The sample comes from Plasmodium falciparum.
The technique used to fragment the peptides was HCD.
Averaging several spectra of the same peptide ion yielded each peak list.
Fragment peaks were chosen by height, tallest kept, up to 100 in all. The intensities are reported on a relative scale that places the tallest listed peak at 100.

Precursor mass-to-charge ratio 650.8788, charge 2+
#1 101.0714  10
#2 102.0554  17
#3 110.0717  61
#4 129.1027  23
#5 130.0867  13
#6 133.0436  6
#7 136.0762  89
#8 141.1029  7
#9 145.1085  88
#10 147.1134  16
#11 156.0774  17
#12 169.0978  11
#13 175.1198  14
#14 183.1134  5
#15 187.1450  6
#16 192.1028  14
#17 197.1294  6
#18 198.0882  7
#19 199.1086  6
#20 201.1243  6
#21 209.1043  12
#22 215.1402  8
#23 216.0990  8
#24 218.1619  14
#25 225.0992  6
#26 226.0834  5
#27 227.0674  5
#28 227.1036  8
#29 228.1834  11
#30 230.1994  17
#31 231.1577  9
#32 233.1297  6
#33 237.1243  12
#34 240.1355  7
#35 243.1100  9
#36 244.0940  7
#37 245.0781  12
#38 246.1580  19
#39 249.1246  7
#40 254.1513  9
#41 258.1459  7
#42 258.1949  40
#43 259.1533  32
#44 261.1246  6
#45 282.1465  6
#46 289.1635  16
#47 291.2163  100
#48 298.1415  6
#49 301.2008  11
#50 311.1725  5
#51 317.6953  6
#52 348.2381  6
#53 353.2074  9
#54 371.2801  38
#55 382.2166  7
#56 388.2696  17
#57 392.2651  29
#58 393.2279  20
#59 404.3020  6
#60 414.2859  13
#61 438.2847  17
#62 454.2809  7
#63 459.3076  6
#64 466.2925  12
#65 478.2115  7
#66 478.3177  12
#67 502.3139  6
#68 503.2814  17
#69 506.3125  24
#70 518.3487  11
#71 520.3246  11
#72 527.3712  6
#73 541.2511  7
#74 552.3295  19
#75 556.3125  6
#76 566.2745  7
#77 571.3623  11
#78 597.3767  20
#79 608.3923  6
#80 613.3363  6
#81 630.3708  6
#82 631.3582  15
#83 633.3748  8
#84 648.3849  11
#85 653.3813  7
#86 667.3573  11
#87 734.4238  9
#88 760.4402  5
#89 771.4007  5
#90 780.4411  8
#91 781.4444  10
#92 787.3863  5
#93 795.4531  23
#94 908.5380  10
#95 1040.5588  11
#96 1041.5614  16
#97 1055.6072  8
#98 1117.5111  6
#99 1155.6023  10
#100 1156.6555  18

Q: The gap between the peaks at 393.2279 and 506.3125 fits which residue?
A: The spacing of 113.0846 matches leucine or isoleucine (L/I), whose residue mass is 113.0841.

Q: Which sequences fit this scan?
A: [+144.1021]-TFLFQQTK[+144.1021] (very strong)

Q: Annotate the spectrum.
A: 291.22 -> y1 +K[+144.1021] | 392.27 -> y2 +T | 520.32 -> y3 +Q | 648.38 -> y4 +Q | 795.45 -> y5 +F | 908.54 -> y6 +L | 1055.61 -> y7 +F | 246.16 -> b1 +[+144.1021]-T | 393.23 -> b2 +F | 506.31 -> b3 +L | 653.38 -> b4 +F | 781.44 -> b5 +Q | 502.31 -> y3-H2O | 630.37 -> y4-H2O | 631.36 -> y4-NH3 | 218.16 -> a1 | 478.32 -> a3 | 101.07 -> imm. Q | 145.11 -> whole tag

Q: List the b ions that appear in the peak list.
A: b1, b2, b3, b4 and b5.

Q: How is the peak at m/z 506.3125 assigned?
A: The ion b3 gives the peak at m/z 506.3125; it corresponds to the first 3 residues (TFL), charge 1+.

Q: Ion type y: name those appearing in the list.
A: y1, y2, y3, y4, y5, y6 and y7.